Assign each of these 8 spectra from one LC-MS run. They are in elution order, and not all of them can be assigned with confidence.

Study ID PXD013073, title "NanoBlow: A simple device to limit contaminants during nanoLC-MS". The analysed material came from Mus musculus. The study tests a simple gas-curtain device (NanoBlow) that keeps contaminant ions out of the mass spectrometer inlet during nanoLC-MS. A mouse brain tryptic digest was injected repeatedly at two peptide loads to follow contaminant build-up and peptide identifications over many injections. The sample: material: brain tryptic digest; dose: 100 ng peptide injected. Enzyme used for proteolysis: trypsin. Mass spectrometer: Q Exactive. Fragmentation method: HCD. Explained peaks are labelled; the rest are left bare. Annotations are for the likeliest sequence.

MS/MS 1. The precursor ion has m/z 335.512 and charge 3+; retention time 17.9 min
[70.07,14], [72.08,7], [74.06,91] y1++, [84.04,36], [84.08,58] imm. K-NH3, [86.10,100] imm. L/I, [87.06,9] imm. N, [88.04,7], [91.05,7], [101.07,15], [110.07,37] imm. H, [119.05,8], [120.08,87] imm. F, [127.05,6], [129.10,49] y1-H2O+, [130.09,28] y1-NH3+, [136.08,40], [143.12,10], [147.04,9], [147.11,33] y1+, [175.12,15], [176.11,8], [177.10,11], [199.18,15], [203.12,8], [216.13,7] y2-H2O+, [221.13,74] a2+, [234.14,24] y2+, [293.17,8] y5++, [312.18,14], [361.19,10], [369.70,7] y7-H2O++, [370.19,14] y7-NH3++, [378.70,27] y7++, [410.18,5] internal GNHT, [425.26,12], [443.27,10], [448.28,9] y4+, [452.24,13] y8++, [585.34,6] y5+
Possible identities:
1. TFGNHTLSK (confidence 99%)

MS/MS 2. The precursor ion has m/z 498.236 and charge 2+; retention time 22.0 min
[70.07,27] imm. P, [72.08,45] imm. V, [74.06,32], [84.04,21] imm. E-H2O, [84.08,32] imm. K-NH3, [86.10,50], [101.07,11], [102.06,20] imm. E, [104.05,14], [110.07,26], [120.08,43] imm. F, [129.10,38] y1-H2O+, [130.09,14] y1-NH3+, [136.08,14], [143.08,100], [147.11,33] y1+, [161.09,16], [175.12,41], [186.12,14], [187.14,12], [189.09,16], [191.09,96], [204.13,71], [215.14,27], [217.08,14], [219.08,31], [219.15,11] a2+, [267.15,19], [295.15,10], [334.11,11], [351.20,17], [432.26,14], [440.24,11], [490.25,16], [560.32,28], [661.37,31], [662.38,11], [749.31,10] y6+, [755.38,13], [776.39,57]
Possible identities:
1. VFEEC[Carbamidomethyl]SPK (confidence 65%)
2. MSTENVEGK isolated at M+1 (confidence 10%)
More than one peptide fits the precursor and some of the fragments.

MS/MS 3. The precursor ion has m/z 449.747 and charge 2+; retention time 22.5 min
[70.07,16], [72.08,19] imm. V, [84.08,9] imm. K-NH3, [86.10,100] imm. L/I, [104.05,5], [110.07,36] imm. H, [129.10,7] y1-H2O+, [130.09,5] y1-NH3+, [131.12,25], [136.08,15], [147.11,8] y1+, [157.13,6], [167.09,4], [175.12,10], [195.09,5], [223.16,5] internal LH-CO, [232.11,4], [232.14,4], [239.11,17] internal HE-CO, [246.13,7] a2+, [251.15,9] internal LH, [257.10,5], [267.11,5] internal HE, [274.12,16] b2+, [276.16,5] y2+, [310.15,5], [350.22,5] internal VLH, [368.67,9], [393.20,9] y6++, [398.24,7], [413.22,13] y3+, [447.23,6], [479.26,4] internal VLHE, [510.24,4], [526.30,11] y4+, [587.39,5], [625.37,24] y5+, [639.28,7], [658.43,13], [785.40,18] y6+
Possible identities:
1. LC[Carbamidomethyl]VLHEK (confidence 99%)

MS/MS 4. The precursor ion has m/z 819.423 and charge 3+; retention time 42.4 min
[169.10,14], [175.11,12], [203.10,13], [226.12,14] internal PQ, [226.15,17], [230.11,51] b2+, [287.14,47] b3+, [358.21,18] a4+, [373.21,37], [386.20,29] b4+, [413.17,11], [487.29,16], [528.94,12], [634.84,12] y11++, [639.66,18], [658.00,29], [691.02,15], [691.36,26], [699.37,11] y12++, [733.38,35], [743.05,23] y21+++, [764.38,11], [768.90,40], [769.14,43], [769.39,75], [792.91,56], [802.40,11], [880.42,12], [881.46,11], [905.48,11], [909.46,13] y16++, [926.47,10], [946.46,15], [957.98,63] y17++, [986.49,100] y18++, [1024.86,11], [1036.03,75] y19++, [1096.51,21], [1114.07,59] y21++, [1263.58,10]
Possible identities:
1. TQGVVGPGPHEEQRPYPQGLPGR (confidence 90%)

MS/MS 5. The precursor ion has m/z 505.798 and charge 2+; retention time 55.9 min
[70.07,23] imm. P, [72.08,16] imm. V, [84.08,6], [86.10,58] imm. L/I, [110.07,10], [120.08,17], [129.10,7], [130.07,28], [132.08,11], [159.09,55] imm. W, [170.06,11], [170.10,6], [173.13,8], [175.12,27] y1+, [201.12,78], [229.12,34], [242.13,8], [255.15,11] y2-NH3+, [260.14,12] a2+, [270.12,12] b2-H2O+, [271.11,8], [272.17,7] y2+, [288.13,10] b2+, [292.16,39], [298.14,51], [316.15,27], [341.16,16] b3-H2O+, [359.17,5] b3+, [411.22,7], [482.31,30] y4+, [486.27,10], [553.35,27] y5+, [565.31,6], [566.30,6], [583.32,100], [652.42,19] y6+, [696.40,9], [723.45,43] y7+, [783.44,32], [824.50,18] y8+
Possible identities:
1. WTAVAPLPR (confidence 99%)

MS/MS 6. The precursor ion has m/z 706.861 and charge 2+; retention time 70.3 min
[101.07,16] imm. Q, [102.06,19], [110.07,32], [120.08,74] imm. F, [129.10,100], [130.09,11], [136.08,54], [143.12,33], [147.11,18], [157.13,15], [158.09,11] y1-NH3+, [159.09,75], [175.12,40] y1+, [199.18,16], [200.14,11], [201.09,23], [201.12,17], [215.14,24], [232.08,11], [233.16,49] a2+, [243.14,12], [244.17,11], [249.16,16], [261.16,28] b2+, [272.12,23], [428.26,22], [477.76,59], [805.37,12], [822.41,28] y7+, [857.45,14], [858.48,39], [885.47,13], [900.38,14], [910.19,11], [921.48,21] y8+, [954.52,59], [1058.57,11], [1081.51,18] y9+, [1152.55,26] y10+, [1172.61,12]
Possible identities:
1. FLAC[Carbamidomethyl]VSQDGFLR (confidence 90%)

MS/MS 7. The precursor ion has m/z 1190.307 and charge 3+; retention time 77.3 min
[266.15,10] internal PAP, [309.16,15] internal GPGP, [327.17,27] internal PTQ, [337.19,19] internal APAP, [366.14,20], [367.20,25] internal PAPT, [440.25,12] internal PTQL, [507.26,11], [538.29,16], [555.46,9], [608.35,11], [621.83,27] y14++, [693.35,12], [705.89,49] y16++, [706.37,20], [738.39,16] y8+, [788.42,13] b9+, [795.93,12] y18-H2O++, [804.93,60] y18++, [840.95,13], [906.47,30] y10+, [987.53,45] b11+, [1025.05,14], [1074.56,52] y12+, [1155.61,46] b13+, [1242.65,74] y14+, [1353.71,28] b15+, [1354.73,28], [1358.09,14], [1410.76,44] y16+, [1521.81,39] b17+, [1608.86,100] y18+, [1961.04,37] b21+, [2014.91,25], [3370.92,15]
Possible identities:
1. APLPPSGPAQAPAPTPAPTQLPTPAPAPAPAPASGPGPR (confidence 90%)

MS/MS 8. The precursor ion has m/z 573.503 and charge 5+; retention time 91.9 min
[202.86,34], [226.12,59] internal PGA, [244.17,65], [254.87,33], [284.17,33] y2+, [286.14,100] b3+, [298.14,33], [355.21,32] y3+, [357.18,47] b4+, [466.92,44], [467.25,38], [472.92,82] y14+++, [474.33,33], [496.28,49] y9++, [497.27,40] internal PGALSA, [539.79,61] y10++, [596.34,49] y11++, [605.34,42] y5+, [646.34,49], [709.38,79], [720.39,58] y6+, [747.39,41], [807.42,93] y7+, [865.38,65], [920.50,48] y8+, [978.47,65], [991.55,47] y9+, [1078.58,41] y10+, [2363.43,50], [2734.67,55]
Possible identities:
1. VADALANAAGHLDDLPGALSALSDLHAHK (confidence 90%)